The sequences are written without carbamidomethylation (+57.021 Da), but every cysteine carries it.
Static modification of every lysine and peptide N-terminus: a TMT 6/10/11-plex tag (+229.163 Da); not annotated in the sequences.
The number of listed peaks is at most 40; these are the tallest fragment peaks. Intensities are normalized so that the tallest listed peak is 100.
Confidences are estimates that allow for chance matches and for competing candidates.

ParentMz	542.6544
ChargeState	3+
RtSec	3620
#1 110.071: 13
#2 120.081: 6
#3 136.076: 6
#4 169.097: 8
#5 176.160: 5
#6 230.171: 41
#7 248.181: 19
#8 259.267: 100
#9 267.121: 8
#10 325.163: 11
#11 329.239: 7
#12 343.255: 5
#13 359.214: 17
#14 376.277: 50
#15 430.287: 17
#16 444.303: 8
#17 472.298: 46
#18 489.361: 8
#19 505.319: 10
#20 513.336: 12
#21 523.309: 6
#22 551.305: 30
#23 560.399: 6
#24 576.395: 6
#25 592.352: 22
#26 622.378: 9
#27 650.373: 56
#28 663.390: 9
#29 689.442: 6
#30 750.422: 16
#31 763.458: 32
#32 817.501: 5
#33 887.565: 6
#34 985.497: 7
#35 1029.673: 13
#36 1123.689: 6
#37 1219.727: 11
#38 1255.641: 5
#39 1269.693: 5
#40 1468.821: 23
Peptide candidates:
1. TGYVLLSASEK, near certain
Modifications: only the fixed ones | Molecular formula: C68[13C]8H126N14[15N]2O22 | Theoretical neutral mass: 1624.9442 Da | Explained intensity: 43% | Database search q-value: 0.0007 | Protein: Alkaline phosphatase synthesis sensor protein PhoR (phoR, P23545) | Taxon: Bacillus subtilis
Fragment assignments:
Y immonium	136.076
cleaved tag	230.171
y1+	376.277
y2+	505.319
a3+	523.309
b3+	551.305
y3+	592.352
a4+	622.378
b4+	650.373
y4+	663.390
y5+	750.422
b5+	763.458

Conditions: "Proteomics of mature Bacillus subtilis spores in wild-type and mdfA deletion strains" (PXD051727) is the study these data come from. This one is from Bacillus subtilis PY79. The sample was digested using trypsin. The instrument was Orbitrap Fusion.